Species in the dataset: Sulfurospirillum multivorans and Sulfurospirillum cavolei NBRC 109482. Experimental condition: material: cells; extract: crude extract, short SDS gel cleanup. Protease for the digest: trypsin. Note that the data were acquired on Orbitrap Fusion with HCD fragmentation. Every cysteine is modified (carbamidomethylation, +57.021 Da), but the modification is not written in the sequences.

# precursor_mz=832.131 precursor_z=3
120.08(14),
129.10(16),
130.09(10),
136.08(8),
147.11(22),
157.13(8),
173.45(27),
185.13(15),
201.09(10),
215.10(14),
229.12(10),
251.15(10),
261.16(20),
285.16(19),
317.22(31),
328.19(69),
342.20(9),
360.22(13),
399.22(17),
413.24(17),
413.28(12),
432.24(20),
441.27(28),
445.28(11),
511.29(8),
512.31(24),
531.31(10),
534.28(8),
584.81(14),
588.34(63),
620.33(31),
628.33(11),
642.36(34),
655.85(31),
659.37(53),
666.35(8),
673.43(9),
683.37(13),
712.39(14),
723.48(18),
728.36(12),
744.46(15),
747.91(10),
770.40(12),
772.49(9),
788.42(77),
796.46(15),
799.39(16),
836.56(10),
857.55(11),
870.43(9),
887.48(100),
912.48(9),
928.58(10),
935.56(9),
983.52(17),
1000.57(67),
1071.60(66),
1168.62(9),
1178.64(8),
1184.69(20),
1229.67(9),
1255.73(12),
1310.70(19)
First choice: VDIIAGNIATAEAALALVEAGVDGIK, 0.99
Mods: none | Chemical formula: C110H188N28O37 | Explained intensity: 65% | Cleavages seen: 19 of 25 | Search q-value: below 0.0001 | From protein: Inosine-5'-monophosphate dehydrogenase (guaB, A0AA86DYY9) | Organism: Sulfurospirillum multivorans | Residues whose order the peaks leave open: V1-D2, G6-N7, A9-E12, G24-I25
Peak identities: {"y1-18": 129.10, "y1-17": 130.09, "y1": 147.11, "int IA-28": 157.13, "int IA": 185.13, "int AE": 201.09, "b2": 215.10, "int DI": 229.12, "y3": 317.22, "b3": 328.19, "int DII": 342.20, "int DIIA": 413.24, "a4": 413.28, "y4": 432.24, "b4": 441.27, "b5": 512.31, "y5": 531.31, "y6": 588.34, "y7": 659.37, "b7-17": 666.35, "b7": 683.37, "y8-18": 770.40, "y8": 788.42, "b8": 796.46, "y9": 887.48, "y10": 1000.57, "y11": 1071.60, "b12": 1168.62, "y12": 1184.69, "y13": 1255.73, "b14": 1310.70}
Likely co-fragmented peptide: NAVFYGASNFTFDGAYTILAINK, 3+, precursor 833.09. Ions: y2 261.16, b3 285.16, y4 445.28, y7 772.49, y8 935.56, y11 1178.64